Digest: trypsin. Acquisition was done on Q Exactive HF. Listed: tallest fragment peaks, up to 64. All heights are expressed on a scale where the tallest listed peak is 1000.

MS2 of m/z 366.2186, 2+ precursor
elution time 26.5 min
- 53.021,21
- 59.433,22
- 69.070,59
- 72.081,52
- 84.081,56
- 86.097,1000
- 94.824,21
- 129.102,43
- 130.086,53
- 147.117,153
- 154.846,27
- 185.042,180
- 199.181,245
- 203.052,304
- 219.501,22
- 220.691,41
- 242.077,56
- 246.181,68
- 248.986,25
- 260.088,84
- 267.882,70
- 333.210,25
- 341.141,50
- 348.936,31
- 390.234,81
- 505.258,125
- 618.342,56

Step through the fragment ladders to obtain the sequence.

Precursor m/z = 366.2186, charge = 2+, neutral mass = 730.423 Da.

y-ion ladder, read starting at the C-terminus, from H2O plus a proton (19.018):
y2 246.181: +227.163 = possibly K + V
y3 333.210: +87.029 = S
y4 390.234: +57.024 = G
y5 505.258: +115.024 = D
y6 618.342: +113.084 = L/I
Subtracting the last y ion from MH+: 113.09 = L/I

Partial sequence: LLDGS[227.163]. Leu and Ile weigh the same, so both are written L.

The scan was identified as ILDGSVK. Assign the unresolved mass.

VK weighs 227.163, for the gap of 227.163.
Whole peptide: calculated 730.423 Da, measured 730.423.

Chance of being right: 99%
Ions assigned: imm V at 72.08, imm K-NH3 at 84.08, imm L/I at 86.10, y(1)-H2O at 129.10, y(1)-NH3 at 130.09, a(2) at 199.18, int. DGS-H2O at 242.08, y(2) at 246.18, int. DGS at 260.09, y(3) at 333.21, y(4) at 390.23, y(5) at 505.26, y(6) at 618.34